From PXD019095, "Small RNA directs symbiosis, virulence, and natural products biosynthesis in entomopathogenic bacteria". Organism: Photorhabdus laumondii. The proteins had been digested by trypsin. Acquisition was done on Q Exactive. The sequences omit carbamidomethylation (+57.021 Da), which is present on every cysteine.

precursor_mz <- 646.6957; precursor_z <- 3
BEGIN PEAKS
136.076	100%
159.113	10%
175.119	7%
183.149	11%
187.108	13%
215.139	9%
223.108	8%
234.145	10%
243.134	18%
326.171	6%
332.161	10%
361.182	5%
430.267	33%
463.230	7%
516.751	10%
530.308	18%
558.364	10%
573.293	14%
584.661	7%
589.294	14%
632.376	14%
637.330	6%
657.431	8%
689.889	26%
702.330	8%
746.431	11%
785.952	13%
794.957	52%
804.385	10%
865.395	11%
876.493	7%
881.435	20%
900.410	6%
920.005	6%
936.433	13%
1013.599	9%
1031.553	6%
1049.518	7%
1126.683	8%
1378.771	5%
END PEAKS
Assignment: VSYPIN[Deamidated]HIENIVKPVSK - 99%
Molecular formula: C89H144N22O26
Theoretical neutral mass: 1937.0622 Da
Explained intensity: 72%
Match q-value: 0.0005
Protein match: Phosphoenolpyruvate carboxykinase (ATP) (pckA, Q7NA45)
Protein positions: 333-349
Neutral mass: 1937.065 Da
Fragment matches:
Y immonium	136.08
a2+	159.11
b2+	187.11
IE-CO internal	215.14
y2+	234.15
IE internal	243.13
PIN[Deamidated] internal	326.17
b3-H2O+	332.16
y4+	430.27
PIN[Deamidated]H internal	463.23
y14+++	530.31
y5+	558.36
y15+++	584.66
y11++	632.38
y6+	657.43
y12++	689.89
y13++	746.43
y14-H2O++	785.95
y14++	794.96
y15++	876.49
y16++	920.01
y9+	1013.60
y10+	1126.68
y12+	1378.77